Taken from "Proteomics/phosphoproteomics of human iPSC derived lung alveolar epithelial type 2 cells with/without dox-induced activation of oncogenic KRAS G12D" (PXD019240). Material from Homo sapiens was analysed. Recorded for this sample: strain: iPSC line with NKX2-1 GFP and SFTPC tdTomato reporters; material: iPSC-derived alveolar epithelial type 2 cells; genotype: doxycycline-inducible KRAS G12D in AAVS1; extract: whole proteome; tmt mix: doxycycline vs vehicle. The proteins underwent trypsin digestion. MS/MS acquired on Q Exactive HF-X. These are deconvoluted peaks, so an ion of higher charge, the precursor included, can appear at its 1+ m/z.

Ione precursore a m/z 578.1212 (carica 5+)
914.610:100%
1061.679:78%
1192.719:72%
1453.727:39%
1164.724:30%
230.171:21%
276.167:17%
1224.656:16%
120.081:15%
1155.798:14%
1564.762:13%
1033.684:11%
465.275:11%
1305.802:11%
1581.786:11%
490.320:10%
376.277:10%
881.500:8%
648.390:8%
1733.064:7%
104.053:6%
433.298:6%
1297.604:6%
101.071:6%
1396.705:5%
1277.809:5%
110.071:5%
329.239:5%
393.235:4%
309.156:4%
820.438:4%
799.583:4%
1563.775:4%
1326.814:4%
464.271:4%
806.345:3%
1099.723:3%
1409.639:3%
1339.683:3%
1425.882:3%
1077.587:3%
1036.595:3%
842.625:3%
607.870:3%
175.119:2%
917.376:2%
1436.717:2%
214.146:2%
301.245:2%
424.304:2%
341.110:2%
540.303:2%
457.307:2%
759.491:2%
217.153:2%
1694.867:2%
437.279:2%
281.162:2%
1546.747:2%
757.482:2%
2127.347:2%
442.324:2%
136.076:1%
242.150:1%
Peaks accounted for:
y1: 376.277
y2: 433.298
y2²⁺: 217.153
y3: 490.320
y5: 648.390
y7: 820.438
y9: 1077.587
y10: 1224.656
y11: 1339.683
y12: 1396.705
y13: 1453.727
y14: 1581.786
y15: 1694.867
b1: 329.239
b2: 442.324
b3: 799.583
b4: 914.610
b5: 1061.679
b6: 1192.719
b7: 1305.802
y14-H2O: 1563.775
y14-NH3: 1564.762
a1: 301.245
a5: 1033.684
a6: 1164.724
a7: 1277.809
internal-IQ: 242.150
immonium Q: 101.071
immonium M: 104.053
immonium F: 120.081
tag ion: 230.171
Proposed peptide: [TMT6plex]-VIK[TMT6plex]DFMIQGGDFTRGDGTGGK[TMT6plex]
Est. probability: 99%
PTMs: a TMT 6/10/11-plex tag on the N-terminus, a TMT 6/10/11-plex tag on K3 and a TMT 6/10/11-plex tag on K21; Calculated monoisotopic mass: 2885.5678 Da; Intensity explained: 79%; Bond coverage: 17 of 20; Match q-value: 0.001; Protein match: Peptidyl-prolyl cis-trans isomerase B (PPIB, P23284); Protein's organism: Homo sapiens; Residues whose order the peaks leave open: T13-R14, G15-D16, G17-T18